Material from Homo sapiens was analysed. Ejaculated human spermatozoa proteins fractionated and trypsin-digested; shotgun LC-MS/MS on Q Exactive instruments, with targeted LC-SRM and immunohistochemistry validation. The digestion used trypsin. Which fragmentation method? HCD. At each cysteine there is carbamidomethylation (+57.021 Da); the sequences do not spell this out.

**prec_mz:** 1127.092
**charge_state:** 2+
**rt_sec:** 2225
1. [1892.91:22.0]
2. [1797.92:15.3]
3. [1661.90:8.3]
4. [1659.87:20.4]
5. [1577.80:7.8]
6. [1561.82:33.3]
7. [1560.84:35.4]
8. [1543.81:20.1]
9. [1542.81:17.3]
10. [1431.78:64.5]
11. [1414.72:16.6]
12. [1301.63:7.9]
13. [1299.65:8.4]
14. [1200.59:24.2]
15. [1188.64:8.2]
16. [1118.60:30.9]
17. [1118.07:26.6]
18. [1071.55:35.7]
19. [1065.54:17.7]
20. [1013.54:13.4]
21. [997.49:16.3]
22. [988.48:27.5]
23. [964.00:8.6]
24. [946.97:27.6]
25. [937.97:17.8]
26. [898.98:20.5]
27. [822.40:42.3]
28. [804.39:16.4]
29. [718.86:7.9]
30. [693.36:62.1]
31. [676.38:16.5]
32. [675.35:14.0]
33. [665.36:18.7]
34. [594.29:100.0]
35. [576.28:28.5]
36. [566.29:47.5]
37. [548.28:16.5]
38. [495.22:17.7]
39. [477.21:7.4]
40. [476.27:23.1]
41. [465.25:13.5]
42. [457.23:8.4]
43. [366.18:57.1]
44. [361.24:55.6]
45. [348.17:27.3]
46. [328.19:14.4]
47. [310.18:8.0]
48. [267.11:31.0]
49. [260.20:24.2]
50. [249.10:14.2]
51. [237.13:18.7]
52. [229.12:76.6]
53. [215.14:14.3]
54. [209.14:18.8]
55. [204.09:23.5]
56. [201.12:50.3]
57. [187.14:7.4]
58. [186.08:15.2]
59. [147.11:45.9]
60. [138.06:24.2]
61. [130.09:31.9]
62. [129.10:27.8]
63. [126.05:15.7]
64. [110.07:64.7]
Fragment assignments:
- 147.11: y1 +K
- 260.20: y2 +L
- 361.24: y3 +T
- 476.27: y4 +D
- 1065.54: y9
- 1431.78: y12 +PLR
- 898.98: y15++ +HVE
- 229.12: b2 +EV
- 328.19: b3 +V
- 457.23: b4 +E
- 594.29: b5 +H
- 693.36: b6 +V
- 822.40: b7 +E
- 1188.64: b10 +PLR
- 1577.80: b13 +PYE
- 946.97: b16++ +SLD
- 997.49: b17++ +T
- 129.10: y1-H2O
- 130.09: y1-NH3
- 1542.81: y13-H2O
- 1543.81: y13-NH3
- 310.18: b3-H2O
- 576.28: b5-H2O
- 675.35: b6-H2O
- 804.39: b7-H2O
- 937.97: b16-H2O++
- 988.48: b17-H2O++
- 201.12: a2
- 566.29: a5
- 665.36: a6
- 187.14: int. TL-CO
- 209.14: int. HV-CO
- 215.14: int. TL
- 237.13: int. HV
- 249.10: int. EH-H2O
- 267.11: int. EH
- 348.17: int. VEH-H2O
- 366.18: int. VEH
- 465.25: int. VVEH
- 495.22: int. EHVE
- 110.07: imm(H)
Peptide call: EVVEHVEPLRPYESLDTLK [almost certain, 99%]
Modifications: none | Calculated monoisotopic mass: 2252.1689 Da | Bonds covered: 12 of 18 | Neutral mass: 2252.169 Da | Order not shown by the fragments: E1-V2, P8-R10, P11-E13, S14-L15